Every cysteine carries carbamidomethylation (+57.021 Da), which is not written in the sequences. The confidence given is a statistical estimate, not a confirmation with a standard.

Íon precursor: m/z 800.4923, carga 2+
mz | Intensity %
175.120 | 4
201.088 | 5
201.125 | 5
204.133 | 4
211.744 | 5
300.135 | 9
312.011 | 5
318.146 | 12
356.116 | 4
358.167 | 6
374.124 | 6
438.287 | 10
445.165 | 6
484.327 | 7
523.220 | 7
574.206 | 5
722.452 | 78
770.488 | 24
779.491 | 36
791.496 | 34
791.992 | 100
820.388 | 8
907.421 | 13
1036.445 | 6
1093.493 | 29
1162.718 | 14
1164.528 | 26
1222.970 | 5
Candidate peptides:
1. IAPRPASGPIRPIVR (60%)
Precursor neutral mass: 1598.970 Da
Identified fragments: y1 at 175.120, b4 at 438.287, y4 at 484.327, p-H2O 2+ at 791.496, p-NH3 2+ at 791.992, y11 at 1162.718

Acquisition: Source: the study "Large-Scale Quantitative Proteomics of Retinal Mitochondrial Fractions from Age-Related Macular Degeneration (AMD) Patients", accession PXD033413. Source organism: Homo sapiens. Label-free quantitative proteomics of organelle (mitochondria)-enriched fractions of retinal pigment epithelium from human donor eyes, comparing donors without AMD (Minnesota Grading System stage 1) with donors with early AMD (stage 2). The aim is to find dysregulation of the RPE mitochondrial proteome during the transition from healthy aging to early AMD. For digestion, trypsin was used. Measured on Orbitrap Fusion Lumos.